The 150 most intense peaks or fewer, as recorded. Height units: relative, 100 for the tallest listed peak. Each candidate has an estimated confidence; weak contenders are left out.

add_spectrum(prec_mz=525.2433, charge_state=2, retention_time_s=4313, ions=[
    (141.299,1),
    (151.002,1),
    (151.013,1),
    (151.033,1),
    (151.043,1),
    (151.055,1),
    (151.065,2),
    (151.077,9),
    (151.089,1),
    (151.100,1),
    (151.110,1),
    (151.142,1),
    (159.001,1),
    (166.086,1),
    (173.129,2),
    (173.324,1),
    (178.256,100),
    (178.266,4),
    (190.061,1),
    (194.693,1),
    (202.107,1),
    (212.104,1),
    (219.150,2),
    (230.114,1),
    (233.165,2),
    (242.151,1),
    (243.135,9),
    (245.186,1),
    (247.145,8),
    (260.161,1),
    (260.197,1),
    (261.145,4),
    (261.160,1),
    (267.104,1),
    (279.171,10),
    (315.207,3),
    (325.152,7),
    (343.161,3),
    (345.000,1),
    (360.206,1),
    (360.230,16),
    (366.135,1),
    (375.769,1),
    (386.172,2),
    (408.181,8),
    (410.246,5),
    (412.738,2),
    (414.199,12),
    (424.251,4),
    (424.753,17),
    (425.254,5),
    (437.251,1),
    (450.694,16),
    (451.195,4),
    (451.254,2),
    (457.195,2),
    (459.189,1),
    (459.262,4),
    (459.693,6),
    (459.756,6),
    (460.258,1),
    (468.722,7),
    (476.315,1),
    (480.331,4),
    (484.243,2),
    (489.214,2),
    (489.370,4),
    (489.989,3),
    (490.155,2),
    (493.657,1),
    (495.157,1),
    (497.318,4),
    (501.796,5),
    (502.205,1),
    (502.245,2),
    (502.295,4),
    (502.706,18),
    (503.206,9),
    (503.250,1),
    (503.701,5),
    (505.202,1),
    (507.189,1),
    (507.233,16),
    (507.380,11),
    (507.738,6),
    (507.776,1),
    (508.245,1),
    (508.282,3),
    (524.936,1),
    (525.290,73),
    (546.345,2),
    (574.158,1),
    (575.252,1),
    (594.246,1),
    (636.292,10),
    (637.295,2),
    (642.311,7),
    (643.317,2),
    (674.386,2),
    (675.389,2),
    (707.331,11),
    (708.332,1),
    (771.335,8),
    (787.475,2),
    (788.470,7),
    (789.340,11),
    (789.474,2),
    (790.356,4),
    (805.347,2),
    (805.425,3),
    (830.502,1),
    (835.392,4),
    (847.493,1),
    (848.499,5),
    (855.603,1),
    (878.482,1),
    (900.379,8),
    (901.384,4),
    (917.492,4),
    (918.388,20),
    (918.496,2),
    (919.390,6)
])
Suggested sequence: [Acetyl]-ATQADLM[Oxidation]EL
Estimated confidence: 99%
Modified residues: acetylation on the N-terminus and oxidation on M7
Formula: C43H72N10O18S
Calculated mass: 1048.4747 Da
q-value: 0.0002
Protein match: Catenin beta-1 (CTNNB1, P35222)
Position in protein: 2-10
Neutral mass: 1048.472 Da
Residues the ladder does not order: A1-T2, D5-L6
Fragment ions: b(8) at 918.388 | b(4) at 414.199 | y(6) at 707.331 | b(7) at 789.340 | y(5) at 636.292 | y(2)-H2O at 243.135 | b(8)-H2O at 900.379 | y(3) at 408.181 | b(7)-H2O at 771.335 | b(3)-H2O at 325.152 | b(6) at 642.311 | b(8) isotope at 919.390 | b(8)-H2O isotope at 901.384 | y(2) at 261.145 | y(7) at 835.392 | b(3) at 343.161 | y(5) isotope at 637.295 | b(6) isotope at 643.317 | y(6) isotope at 708.332

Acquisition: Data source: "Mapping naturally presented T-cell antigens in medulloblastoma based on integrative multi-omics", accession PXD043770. This one is from Homo sapiens. Experimental condition: material: brain tumor tissue; clinical group: medulloblastoma; extract: HLA class I immunoprecipitation (W6/32). Note that the peptides were measured with no protease digestion. Instrument used: Orbitrap Fusion Lumos. Fragmentation used: CID.